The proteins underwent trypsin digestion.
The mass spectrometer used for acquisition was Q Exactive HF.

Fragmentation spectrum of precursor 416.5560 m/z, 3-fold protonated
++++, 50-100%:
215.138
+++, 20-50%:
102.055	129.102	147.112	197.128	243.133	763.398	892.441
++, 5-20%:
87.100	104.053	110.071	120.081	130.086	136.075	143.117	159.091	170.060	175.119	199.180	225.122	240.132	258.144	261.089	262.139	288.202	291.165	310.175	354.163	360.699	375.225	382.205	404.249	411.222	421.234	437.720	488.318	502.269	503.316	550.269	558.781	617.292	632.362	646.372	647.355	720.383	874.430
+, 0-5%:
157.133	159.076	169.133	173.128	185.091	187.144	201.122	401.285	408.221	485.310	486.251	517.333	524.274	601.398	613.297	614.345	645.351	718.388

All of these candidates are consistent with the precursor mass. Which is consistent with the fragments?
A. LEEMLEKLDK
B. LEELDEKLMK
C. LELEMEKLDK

LELEMEKLDK, option C. b and y ions matched in the spectrum: 6 for A, 4 for B and 9 for C.

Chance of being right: 0.99
Fragment ions:
215.138  a2
243.133  b2
129.102  y1-H2O
102.055  immonium E
763.398  y6
147.112  y1
892.441  y7
130.086  y1-NH3
437.720  y7-H2O++
375.225  y3
632.362  y5
558.781  y9-H2O++
262.139  y2
225.122  b2-H2O
104.053  immonium M
503.316  y4
240.132  int. EK-H2O
874.430  y7-H2O
502.269  int. MEKL
261.089  int. EM
258.144  int. EK
382.205  y6++
614.345  y5-H2O
486.251  int. EKLD
485.310  y4-H2O